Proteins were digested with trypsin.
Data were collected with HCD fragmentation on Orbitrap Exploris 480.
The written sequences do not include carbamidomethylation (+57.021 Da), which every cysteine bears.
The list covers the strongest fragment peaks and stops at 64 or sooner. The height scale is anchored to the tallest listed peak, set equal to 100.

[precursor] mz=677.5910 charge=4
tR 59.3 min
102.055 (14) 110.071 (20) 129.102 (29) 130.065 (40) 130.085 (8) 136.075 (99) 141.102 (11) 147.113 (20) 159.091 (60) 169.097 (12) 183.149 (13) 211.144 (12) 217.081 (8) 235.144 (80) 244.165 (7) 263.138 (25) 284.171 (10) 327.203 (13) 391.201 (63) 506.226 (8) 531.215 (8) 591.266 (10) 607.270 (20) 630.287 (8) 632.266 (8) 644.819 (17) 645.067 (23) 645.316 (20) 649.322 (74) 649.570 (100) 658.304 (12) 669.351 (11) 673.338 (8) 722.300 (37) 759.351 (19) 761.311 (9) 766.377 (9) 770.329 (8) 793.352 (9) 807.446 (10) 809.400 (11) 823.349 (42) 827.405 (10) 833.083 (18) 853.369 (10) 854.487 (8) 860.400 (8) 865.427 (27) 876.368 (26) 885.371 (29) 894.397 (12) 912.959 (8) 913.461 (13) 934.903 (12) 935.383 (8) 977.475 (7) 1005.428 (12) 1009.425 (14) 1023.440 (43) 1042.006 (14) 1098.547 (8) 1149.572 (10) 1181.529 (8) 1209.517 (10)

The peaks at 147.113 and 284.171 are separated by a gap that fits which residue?
They sit 137.058 apart, and that matches histidine (H) (residue mass 137.059).

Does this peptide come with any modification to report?
No.

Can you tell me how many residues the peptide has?
23 amino acid residues.

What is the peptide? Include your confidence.
LPAETIEESYDKEYGKDTIQIHK
Chance of being right: 99%

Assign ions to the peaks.
102.055 Imm-E; 110.071 Imm-H; 129.102 y1-H2O+; 130.085 y1-NH3+; 136.075 Imm-Y; 147.113 y1+; 183.149 a2+; 211.144 b2+; 284.171 y2+; 649.322 y22++++; 649.570 y22++++ iso1; 673.338 precursor-NH3++++; 766.377 y19+++; 809.400 y20+++; 833.083 y21+++; 854.487 y7+; 865.427 y22+++; 912.959 y15++; 913.461 y15++ iso1; 977.475 y16++; 1042.006 y17++; 1098.547 y18++
Probable second peptide in the scan: YVETHYTEWTDTDPM(ox)K, charge 3, m/z 677.96; its peaks: 263.138 b2+; 391.201 y3+; 506.226 y4+; 630.287 b5+; 722.300 y6+; 793.352 b6+; 823.349 y7+; 894.397 b7+; 1009.425 y8+; 1023.440 b8+; 1209.517 b9+